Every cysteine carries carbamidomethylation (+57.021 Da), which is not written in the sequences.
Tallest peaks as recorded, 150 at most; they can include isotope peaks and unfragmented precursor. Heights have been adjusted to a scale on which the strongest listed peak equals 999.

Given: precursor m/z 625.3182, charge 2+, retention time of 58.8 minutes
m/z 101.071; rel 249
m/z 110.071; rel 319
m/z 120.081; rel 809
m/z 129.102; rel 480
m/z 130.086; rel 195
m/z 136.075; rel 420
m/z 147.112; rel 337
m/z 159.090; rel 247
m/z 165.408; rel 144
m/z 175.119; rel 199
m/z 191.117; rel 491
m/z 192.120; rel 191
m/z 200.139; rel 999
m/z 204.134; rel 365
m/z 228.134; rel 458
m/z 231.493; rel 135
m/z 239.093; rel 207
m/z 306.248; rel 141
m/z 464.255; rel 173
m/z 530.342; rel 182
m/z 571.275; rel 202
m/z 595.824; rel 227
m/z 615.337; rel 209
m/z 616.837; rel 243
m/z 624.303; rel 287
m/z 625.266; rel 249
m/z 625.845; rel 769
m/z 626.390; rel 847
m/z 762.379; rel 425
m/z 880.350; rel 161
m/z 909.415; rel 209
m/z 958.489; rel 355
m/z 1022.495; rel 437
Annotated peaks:
mz,ion
147.11,y1 +K
204.13,y2 +G
762.38,y8
909.42,y9 +M(ox)
1022.50,y10 +L
228.13,b2 +NI
129.10,y1-H2O
130.09,y1-NH3
200.14,a2
Top candidate: NILM(ox)M(ox)GPTGVGK
Est. probability: 99%
PTMs: oxidation on M4 and oxidation on M5
Calculated monoisotopic mass: 1248.6206 Da
Source protein: ATP-dependent protease ATPase subunit HslU (hslU, A0ABM5LW89)
Protein positions: 54-65
Taxon: Bacillus atrophaeus
Precursor neutral mass: 1248.622 Da
Order taken from the database: N1-I2, M5-V10

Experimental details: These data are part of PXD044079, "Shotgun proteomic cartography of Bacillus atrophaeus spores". Sample source (organism): Bacillus atrophaeus ATCC 9372. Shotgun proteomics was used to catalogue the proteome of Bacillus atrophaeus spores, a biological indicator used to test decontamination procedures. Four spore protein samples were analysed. The sample: strain: ATCC 9372; material: spores; extract: SDS-PAGE single band, trypsin digest. enzyme=trypsin. Instrument: Q Exactive HF.